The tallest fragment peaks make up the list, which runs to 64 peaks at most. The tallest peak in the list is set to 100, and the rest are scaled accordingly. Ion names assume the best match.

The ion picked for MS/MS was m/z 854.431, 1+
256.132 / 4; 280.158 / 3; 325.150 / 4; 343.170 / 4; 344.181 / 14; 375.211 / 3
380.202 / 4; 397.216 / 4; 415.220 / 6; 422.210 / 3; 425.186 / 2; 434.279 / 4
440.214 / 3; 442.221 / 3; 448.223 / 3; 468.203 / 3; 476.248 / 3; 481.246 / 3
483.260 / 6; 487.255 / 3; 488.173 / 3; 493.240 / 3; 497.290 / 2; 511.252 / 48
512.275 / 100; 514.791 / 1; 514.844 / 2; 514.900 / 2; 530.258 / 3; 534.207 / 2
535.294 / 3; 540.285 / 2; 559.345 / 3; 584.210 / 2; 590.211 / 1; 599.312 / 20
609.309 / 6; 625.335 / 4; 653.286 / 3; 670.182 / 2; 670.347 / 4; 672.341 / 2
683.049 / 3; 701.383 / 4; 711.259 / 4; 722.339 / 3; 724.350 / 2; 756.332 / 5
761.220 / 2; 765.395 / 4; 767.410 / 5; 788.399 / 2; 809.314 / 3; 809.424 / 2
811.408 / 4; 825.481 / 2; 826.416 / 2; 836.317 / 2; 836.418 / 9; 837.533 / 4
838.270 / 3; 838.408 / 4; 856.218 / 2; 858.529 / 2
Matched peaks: 344.181 -> y3 | 415.220 -> y4 | 512.275 -> y5 | 599.312 -> y6 | 670.347 -> y7 | 767.410 -> y8 | 256.132 -> b3 | 343.170 -> b4 | 440.214 -> b5 | 511.252 -> b6 | 397.216 -> y4-H2O | 325.150 -> b4-H2O | 422.210 -> b5-H2O | 493.240 -> b6-H2O | 483.260 -> a6 | 836.418 -> p-H2O
Ranked matches: {"SPASPAPDL": 0.99}
Modifications: none
Molecular formula: C37H59N9O14
Theoretical neutral mass: 853.4181 Da
Protein's organism: Homo sapiens
Precursor neutral mass: 853.424 Da

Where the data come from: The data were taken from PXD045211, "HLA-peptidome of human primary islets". The sample derives from Homo sapiens. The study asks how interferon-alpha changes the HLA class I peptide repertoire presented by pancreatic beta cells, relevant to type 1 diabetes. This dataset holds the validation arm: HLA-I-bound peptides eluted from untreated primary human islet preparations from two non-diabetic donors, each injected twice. Prep note: protease digestion skipped. Instrument: timsTOF SCP.